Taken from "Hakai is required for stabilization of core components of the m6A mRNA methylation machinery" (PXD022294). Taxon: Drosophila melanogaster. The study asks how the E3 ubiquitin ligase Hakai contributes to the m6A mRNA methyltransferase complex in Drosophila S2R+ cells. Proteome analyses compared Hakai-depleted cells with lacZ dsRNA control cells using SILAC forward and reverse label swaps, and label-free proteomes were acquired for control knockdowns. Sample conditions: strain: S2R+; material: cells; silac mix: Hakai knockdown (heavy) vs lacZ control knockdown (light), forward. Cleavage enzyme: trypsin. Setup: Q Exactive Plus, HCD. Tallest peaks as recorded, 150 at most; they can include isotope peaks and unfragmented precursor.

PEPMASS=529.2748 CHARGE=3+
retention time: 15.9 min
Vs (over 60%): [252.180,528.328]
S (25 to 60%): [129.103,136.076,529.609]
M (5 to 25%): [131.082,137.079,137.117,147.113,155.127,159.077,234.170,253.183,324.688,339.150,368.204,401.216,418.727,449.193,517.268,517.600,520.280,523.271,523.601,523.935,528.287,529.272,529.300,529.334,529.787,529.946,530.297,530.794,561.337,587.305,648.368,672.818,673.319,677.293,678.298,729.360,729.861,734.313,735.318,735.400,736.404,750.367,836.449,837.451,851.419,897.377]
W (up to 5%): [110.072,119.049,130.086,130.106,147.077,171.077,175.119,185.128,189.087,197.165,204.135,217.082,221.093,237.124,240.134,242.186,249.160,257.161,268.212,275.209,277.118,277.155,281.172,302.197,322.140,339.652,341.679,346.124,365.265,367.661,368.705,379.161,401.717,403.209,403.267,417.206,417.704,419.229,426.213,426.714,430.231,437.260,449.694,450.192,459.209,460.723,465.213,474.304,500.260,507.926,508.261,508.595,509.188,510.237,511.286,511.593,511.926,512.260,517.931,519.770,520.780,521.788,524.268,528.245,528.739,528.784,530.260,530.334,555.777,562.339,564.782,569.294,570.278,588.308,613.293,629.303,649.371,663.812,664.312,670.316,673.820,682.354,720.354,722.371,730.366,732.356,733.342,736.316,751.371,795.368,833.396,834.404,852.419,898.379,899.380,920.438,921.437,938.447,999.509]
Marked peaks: y_1 +K at 147.113 | y_2 +K at 275.209 | y_3 +Q at 403.267 | y_4 +A at 474.304 | y_5 +S at 561.337 | y_5^2 at 281.172 | y_6 +S at 648.368 | y_6^2 at 324.688 | y_7 +S at 735.400 | y_7^2 at 368.204 | y_8 +T at 836.449 | y_8^2 at 418.727 | y_9 +Y at 999.509 | y_9^2 at 500.260 | y_10^2 +E at 564.782 | y_11^2 +E at 629.303 | y_12^2 +S at 672.818 | y_13^2 +L at 729.360 | b_2 +KL at 242.186 | b_5 +SEE at 587.305 | b_6 +Y at 750.367 | b_7 +T at 851.419 | b_7^2 at 426.213 | b_8 +S at 938.447 | b_13^2 at 720.354 | y_1-H2O at 129.103 | y_1-NH3 at 130.086 | y_10-H2O^2 at 555.777 | y_12-H2O^2 at 663.812 | b_5-H2O at 569.294 | b_5-NH3 at 570.278 | b_6-H2O at 732.356 | b_6-NH3 at 733.342 | b_7-H2O^2 at 417.206 | b_8-H2O at 920.438 | b_8-H2O^2 at 460.723 | a_6 at 722.371 | precursor-H2O^3 at 523.271 | precursor-NH3^3 at 523.601 | precursor^3 at 529.272 | SA-CO internal at 131.082 | SA internal at 159.077 | TS-H2O internal at 171.077 | TS internal at 189.087 | SE internal at 217.082 | QK internal at 257.161 | SEE internal at 346.124 | LSEE internal at 459.209 | SEEY internal at 509.188 | Y immonium at 136.076 | y_1-H2O iso1 at 130.106 | Y immonium iso1 at 137.079 | y_7^2 iso1 at 368.705 | b_7-H2O^2 iso1 at 417.704 | y_8^2 iso1 at 419.229 | b_7^2 iso1 at 426.714 | precursor-NH3^3 iso1 at 523.935 | precursor-NH3^3 iso2 at 524.268 | precursor^3 iso1 at 529.609 | precursor^3 iso2 at 529.946 | y_5 iso1 at 562.339 | b_5 iso1 at 588.308 | y_6 iso1 at 649.371 | y_12-H2O^2 iso1 at 664.312 | y_12^2 iso1 at 673.319 | y_12^2 iso2 at 673.820 | y_13^2 iso1 at 729.861 | y_13^2 iso2 at 730.366 | y_7 iso1 at 736.404 | b_6 iso1 at 751.371 | y_8 iso1 at 837.451 | b_7 iso1 at 852.419 | b_8-H2O iso1 at 921.437
Candidates:
1. KLSEEYTSSSAQKK (confident)
Modified residues: none
Calculated mass: 1584.7995 Da
Error: +1.9 ppm
Backbone bonds with an ion: 13 of 13
From protein: CP60 (Map60, Q24147)
Residues: 239-252
Taxon: Drosophila melanogaster
Neutral mass: 1584.803 Da
Order not shown by the fragments: none